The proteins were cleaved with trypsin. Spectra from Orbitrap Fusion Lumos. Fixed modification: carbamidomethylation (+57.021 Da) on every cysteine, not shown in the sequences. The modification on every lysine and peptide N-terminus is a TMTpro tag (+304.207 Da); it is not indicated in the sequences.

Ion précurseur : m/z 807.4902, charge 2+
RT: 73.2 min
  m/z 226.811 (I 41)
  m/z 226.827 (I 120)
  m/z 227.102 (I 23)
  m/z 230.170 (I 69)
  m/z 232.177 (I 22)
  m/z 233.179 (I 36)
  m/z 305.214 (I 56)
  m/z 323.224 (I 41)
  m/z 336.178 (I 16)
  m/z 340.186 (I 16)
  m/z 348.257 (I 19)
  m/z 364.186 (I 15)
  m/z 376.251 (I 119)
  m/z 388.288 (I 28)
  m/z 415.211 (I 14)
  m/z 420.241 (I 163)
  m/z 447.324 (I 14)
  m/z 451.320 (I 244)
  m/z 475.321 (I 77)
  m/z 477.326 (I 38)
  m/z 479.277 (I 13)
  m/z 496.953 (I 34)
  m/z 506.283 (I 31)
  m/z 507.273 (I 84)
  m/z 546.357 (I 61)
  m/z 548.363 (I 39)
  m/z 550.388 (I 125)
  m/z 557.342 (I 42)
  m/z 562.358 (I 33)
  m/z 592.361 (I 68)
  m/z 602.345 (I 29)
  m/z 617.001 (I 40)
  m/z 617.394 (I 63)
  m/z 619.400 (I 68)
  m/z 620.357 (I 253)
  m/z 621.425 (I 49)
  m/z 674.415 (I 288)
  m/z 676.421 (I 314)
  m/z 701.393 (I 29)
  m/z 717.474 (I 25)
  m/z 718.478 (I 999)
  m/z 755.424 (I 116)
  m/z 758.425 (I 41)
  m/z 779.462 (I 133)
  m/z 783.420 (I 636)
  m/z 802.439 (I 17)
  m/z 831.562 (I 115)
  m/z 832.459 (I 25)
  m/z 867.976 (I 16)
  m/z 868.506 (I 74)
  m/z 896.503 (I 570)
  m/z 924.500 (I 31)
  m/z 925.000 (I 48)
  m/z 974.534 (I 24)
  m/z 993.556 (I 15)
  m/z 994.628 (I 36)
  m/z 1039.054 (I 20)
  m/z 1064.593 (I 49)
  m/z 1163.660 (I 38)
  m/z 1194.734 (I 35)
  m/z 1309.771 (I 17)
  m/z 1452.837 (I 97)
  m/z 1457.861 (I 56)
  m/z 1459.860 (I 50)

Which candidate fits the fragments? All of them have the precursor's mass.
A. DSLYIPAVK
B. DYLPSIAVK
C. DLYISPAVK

Option A.

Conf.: good
Competing matches: DSIYIPAVK (speculative)
Explained peaks (first sequence): 305.214 intact tag | 364.186 int(SLY) | 420.241 b1 | 451.320 y1 | 479.277 a2 | 507.273 b2 | 550.388 y2 | 592.361 a3 | 602.345 b3-H2O | 620.357 b3 | 621.425 y3 | 718.478 y4 | 755.424 a4 | 783.420 b4 | 831.562 y5 | 868.506 a5 | 896.503 b5 | 993.556 b6 | 994.628 y6 | 1064.593 b7 | 1163.660 b8 | 1194.734 y8